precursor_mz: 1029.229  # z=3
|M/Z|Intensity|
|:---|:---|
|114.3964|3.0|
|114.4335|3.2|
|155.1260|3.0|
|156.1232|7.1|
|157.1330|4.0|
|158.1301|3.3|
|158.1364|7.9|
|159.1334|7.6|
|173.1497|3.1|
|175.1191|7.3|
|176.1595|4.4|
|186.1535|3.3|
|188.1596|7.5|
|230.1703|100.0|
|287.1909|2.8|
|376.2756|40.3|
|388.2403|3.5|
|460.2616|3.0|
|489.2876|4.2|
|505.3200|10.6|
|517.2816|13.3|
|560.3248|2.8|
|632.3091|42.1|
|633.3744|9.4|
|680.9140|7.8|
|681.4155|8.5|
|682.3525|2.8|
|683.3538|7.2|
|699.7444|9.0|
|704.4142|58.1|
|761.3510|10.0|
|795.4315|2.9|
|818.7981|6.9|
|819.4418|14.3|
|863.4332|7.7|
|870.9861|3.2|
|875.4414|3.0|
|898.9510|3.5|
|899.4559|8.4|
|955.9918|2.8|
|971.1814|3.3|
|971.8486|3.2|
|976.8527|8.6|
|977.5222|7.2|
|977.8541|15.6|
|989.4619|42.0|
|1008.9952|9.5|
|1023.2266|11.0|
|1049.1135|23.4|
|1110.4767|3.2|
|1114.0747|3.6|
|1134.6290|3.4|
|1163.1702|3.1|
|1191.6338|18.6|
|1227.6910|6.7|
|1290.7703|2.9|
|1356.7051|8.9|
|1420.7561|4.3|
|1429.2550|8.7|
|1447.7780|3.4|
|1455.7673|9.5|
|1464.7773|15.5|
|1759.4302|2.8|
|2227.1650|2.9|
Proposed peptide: (tmt)-GTEDELDK(tmt)YSEALK(tmt)DAQEK(tmt) - 0.99
PTMs: a TMT 6/10/11-plex tag on the N-terminus, a TMT 6/10/11-plex tag on K8, a TMT 6/10/11-plex tag on K14 and a TMT 6/10/11-plex tag on K19; Chemical formula: C123[13C]16H225N27[15N]4O46; Calculated monoisotopic mass: 3084.6638 Da; Share of listed intensity explained: 65%; Bond coverage: 13 of 18; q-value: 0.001; Neutral mass: 3084.665 Da; Order not shown by the fragments: L6-D7, K8-E11, L13-K14
Labelled peaks:
* 230.1703 = tag ion
* 287.1909 = b1
* 376.2756 = y1
* 388.2403 = b2
* 489.2876 = a3
* 505.3200 = y2
* 517.2816 = b3
* 632.3091 = b4
* 633.3744 = y3
* 680.9140 = y8++
* 681.4155 = y8++ 13C
* 704.4142 = y4
* 761.3510 = b5
* 819.4418 = y5
* 863.4332 = b11++
* 898.9510 = b12++
* 989.4619 = b7
* 1023.2266 = prec-H2O+++
* 1049.1135 = y12++
* 1163.1702 = y14++
* 1191.6338 = b15++
* 1227.6910 = y15++

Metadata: Source species: Mus musculus. The protease used was trypsin. Fragmentation was carried out by HCD, with Q Exactive as the instrument.